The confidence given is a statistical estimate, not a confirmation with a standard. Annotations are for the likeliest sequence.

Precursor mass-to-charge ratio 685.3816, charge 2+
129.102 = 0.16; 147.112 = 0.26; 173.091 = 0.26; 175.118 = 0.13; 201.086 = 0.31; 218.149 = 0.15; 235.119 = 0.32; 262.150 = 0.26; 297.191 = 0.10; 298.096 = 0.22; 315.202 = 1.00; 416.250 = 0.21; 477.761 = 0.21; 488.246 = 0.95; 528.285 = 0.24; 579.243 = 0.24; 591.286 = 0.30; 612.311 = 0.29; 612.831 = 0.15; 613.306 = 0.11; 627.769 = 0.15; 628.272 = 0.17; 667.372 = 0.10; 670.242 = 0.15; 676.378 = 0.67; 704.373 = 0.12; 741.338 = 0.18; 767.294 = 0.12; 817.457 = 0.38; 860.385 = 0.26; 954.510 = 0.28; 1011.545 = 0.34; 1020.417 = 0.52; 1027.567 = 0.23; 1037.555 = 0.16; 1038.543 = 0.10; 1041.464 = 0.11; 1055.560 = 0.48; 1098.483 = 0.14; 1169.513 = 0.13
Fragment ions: y1-H2O (129.102) | y1 (147.112) | y2 (218.149) | y3-H2O (297.191) | y3 (315.202) | y4 (416.250) | b8^2 (477.761) | b9^2 (528.285) | b5 (591.286) | precursor-H2O^2 (676.378) | b6 (704.373) | b7 (817.457) | b8 (954.510) | a9 (1027.567) | b9-H2O (1037.555) | b9-NH3 (1038.543) | b9 (1055.560)
Suggested sequence: RVYGDIIHTPAK
Est. probability: 99%
Taxon: Homo sapiens | Observed mass: 1368.749 Da
Probably co-isolated: DPHC[+57.0215]AWDPESR, 2+, precursor 685.28. Ions: y1 (175.118) | y2 (262.150) | y4 (488.246) | b6 (767.294) | y7 (860.385) | y8 (1020.417)

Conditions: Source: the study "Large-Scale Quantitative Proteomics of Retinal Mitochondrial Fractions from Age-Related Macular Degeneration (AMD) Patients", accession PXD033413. The sample was sourced from Homo sapiens. Recorded for this sample: material: retinal pigment epithelium, organelle-enriched fraction; clinical group: early AMD (Minnesota Grading System stage 2). Enzymatic digestion was performed using trypsin. The data come from Orbitrap Fusion Lumos.